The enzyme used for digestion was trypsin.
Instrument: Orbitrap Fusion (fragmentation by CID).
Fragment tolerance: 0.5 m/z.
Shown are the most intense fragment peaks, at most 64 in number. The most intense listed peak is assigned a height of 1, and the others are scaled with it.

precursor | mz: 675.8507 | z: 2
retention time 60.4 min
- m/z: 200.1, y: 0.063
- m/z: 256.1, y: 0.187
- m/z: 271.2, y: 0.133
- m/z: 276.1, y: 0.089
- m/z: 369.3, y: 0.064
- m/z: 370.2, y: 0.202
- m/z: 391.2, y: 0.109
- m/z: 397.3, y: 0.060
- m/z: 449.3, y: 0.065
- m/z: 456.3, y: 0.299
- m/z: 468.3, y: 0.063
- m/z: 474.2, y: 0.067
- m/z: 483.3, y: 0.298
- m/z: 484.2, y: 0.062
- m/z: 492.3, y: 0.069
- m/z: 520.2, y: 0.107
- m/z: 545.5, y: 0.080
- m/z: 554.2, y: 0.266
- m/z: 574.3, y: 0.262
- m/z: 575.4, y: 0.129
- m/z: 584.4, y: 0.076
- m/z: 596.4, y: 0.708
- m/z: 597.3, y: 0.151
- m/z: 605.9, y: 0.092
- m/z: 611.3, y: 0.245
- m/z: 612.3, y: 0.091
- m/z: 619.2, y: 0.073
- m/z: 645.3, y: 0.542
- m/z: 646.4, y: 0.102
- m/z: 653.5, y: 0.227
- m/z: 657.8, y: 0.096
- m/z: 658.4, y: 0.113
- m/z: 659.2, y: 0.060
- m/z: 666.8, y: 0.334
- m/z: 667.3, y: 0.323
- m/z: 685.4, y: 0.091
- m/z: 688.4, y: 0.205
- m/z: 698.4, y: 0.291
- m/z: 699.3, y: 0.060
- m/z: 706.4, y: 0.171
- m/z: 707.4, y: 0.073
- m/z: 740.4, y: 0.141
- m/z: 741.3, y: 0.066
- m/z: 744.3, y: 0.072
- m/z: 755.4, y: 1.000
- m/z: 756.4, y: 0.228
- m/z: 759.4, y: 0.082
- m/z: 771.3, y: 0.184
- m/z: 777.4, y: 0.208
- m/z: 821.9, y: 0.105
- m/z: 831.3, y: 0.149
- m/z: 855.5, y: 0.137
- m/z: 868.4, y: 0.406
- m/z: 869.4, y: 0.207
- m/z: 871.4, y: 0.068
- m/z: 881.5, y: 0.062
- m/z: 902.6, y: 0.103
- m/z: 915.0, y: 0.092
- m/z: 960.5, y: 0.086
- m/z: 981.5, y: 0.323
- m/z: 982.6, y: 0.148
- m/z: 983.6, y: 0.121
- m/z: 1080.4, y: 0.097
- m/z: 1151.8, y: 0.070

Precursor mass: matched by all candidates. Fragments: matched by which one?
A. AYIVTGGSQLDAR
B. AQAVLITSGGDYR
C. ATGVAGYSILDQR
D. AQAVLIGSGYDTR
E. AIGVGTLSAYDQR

Answer: D
How many b and y ions does each candidate match? 1 for A, 10 for B, 1 for C, 18 for D and 3 for E.

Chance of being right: 0.99
Peaks accounted for:
200.1 b2
271.2 b3
276.1 y2
369.3 y7-18^2+
370.2 b4
391.2 y3
483.3 b5
484.2 b5 isotope
554.2 y4
596.4 b6
597.3 b6 isotope
611.3 y5
612.3 y5 isotope
653.5 b7
666.8 precursor-18^2+
698.4 y6
699.3 y6 isotope
740.4 b8
741.3 b8 isotope
755.4 y7
756.4 y7 isotope
868.4 y8
869.4 y8 isotope
960.5 b10
981.5 y9
982.6 y9 isotope
1080.4 y10
1151.8 y11